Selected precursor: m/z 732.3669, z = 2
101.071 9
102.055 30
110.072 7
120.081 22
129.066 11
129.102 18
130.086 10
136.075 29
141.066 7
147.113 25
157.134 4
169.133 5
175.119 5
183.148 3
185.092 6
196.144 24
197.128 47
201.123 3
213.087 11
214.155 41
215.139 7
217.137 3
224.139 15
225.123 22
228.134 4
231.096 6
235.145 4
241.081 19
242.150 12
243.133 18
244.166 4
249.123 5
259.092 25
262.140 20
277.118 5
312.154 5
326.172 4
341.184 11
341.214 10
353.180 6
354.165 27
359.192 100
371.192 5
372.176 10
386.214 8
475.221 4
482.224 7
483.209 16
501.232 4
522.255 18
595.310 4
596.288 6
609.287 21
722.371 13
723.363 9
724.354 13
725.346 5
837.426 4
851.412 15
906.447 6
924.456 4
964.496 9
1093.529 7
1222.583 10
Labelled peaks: 147.113 [y1], 262.140 [y2], 359.192 [y3], 522.255 [y4], 609.287 [y5], 722.371 [y6], 851.412 [y7], 964.496 [y8], 1222.583 [y10], 242.150 [b2], 371.192 [b3], 129.102 [y1-H2O], 130.086 [y1-NH3], 341.184 [y3-H2O], 224.139 [b2-H2O], 225.123 [b2-NH3], 353.180 [b3-H2O], 354.165 [b3-NH3], 482.224 [b4-H2O], 483.209 [b4-NH3], 595.310 [b5-H2O], 596.288 [b5-NH3], 724.354 [b6-H2O], 101.071 [a1], 214.155 [a2], 723.363 [parent-H2O 2+], 185.092 [int. PD-CO], 201.123 [int. IS], 213.087 [int. PD], 215.139 [int. LE-CO], 231.096 [int. EE-CO], 241.081 [int. EE-H2O], 243.133 [int. LE], 259.092 [int. EE], 372.176 [int. LEE], 102.055 [E immonium], 136.075 [Y immonium]
Call: QLEELEISYPDK - 99%
PTMs: none
Calculated mass: 1462.7191 Da
Intensity explained: 74%
Backbone bonds with an ion: 10 of 11
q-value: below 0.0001
Species: Glycine max
Stretches of unproven order: Q1-L2

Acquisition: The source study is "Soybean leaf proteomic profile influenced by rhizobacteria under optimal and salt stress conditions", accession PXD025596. Organism: Glycine max. The sample: material: leaf; setting: growth chamber, vermiculite; time: 28 days after planting. Protein digestion was performed with trypsin. Tandem mass spectra were obtained on Q Exactive HF.